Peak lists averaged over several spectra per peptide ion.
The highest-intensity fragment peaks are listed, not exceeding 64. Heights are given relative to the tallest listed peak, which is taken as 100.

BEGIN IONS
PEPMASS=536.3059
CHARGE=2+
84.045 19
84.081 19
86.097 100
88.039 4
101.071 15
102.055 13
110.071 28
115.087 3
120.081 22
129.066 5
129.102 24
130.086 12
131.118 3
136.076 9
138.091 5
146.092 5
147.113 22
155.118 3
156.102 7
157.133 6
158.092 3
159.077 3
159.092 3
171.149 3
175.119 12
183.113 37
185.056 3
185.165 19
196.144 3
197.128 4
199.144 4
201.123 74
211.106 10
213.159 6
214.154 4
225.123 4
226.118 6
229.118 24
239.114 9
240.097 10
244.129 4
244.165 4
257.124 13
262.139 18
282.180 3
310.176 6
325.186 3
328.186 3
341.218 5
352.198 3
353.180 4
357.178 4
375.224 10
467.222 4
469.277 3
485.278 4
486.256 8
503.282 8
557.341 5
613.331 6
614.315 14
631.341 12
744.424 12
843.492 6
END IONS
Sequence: EVVIQQIDK [0.99]
Modified residues: none | Elemental formula: C47H82N12O16 | Explained intensity: 69% | Stretches of unproven order: E1-V2
Explained peaks: [(84.045, "Imm-E-H2O"), (84.081, "Imm-K-NH3"), (86.097, "Imm-L/I"), (88.039, "Imm-D"), (101.071, "Imm-Q"), (102.055, "a1"), (129.102, "y1-H2O"), (130.086, "y1-NH3"), (147.113, "y1"), (171.149, "int(VV-CO)"), (185.165, "int(VI-CO)"), (199.144, "int(VV)"), (201.123, "a2"), (211.106, "b2-H2O"), (213.159, "int(VI)"), (229.118, "b2"), (244.129, "y2-H2O"), (257.124, "int(QQ)"), (262.139, "y2"), (310.176, "b3-H2O"), (328.186, "b3"), (341.218, "int(VIQ)"), (357.178, "int(QID)"), (375.224, "y3"), (469.277, "int(VIQQ)"), (485.278, "y4-H2O"), (486.256, "y4-NH3"), (503.282, "y4"), (613.331, "y5-H2O"), (614.315, "y5-NH3"), (631.341, "y5"), (744.424, "y6"), (843.492, "y7")]

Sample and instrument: The sample originates from Escherichia coli. Fragmentation = HCD.